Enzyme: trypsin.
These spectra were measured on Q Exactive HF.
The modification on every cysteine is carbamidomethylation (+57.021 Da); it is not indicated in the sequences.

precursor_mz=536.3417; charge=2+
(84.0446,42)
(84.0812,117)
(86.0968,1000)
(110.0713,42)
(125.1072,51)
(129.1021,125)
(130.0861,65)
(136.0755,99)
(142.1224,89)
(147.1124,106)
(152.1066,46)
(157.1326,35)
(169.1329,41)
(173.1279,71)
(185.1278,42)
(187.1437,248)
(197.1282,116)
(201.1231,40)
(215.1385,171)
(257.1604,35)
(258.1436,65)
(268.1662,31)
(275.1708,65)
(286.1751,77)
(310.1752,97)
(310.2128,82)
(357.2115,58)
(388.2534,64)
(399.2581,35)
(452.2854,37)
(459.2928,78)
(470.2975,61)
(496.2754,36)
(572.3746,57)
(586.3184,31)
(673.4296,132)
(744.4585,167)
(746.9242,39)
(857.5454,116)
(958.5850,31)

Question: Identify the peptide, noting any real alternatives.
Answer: LTLATLAIQK
Assignment confidence: 0.99

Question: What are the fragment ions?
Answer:
- imm(Q-NH3), 84.0446
- imm(K-NH3), 84.0812
- imm(L/I), 86.0968
- y1-H2O, 129.1021
- y1-NH3, 130.0861
- y1, 147.1124
- int LA-CO, 157.1326
- int LA, 185.1278
- a2, 187.1437
- b2-H2O, 197.1282
- b2, 215.1385
- y2-H2O, 257.1604
- y2-NH3, 258.1436
- int TLA-H2O, 268.1662
- y2, 275.1708
- int TLA, 286.1751
- b3-H2O, 310.2128
- int ATLA, 357.2115
- y3, 388.2534
- b4, 399.2581
- y4, 459.2928
- y5, 572.3746
- y6, 673.4296
- y7, 744.4585
- y8, 857.5454
- y9, 958.5850